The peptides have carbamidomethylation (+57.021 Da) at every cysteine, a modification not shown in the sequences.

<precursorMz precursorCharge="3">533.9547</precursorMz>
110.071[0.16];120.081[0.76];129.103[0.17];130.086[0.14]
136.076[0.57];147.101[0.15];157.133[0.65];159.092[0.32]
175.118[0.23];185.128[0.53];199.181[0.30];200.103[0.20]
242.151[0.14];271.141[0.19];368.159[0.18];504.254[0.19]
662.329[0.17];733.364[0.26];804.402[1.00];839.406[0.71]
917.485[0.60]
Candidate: LAGAAADILAAASHYGK - 90%
Modifications: none; Calculated mass: 1598.8417 Da; Error: +0.4 ppm; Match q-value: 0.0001; Protein: Uncharacterized protein (LOC101249173, A0A3Q7GEQ5); Residues: 133-149; Precursor neutral mass: 1598.842 Da; Residues the ladder does not order: L1-A2, A4-I8, A12-S13, H14-K17
Assigned peaks: 504.254 = y4, 662.329 = y6 +AS, 733.364 = y7 +A, 804.402 = y8 +A, 917.485 = y9 +L, 185.128 = b2 +LA, 242.151 = b3 +G, 129.103 = y1-H2O, 130.086 = y1-NH3, 157.133 = a2, 200.103 = int AGA, 271.141 = int AGAA, 110.071 = H immonium, 136.076 = Y immonium

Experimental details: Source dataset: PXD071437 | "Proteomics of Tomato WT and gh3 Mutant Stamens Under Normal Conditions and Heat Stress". Species of origin: Solanum lycopersicum. Stamens ground, lysed in SDT buffer, FASP tryptic digestion, nano-UPLC coupled to Q Exactive Plus orbitrap mass spectrometer. Conditions of this sample: strain: Micro-Tom; material: stamens from 10 mm floral buds. Peptides were generated by digestion with trypsin.